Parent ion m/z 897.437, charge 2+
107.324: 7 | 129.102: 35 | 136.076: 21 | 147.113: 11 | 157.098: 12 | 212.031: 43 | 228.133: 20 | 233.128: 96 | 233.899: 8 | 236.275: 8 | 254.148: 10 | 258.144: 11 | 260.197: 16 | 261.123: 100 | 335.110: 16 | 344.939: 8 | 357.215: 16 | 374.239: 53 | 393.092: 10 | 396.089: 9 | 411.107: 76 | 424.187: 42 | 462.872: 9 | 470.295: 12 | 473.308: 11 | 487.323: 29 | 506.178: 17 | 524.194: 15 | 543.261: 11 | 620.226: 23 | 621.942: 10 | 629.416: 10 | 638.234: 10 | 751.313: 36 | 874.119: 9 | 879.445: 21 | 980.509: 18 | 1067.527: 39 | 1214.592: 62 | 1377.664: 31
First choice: GVPYYFSTYNEVVQK (99%)
Modified residues: none | Molecular formula: C85H120N18O25 | Explained intensity: 39% | Protein: Type II restriction enzyme BsuMI component YdjA (ydjA, O34303) | Residues: 160-174 | Measured neutral mass: 1792.859 Da | Residues whose order the peaks leave open: G1-V2, Y9-E11, V13-Q14
Fragment matches:
| m/z | ion |
|---|---|
| 147.113 | y1 |
| 374.239 | y3 |
| 473.308 | y4 |
| 879.445 | y7 |
| 980.509 | y8 |
| 1067.527 | y9 |
| 1214.592 | y10 |
| 1377.664 | y11 |
| 157.098 | b2 |
| 254.148 | b3 |
| 258.144 | y2-NH3 |
| 357.215 | y3-NH3 |
| 129.102 | a2 |
| 424.187 | int PYY |
| 136.076 | imm. Y |

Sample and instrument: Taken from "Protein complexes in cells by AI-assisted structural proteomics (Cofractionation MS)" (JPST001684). The sample was prepared from Bacillus subtilis subsp. subtilis str. 168. The digestion used trypsin. Run on Q Exactive.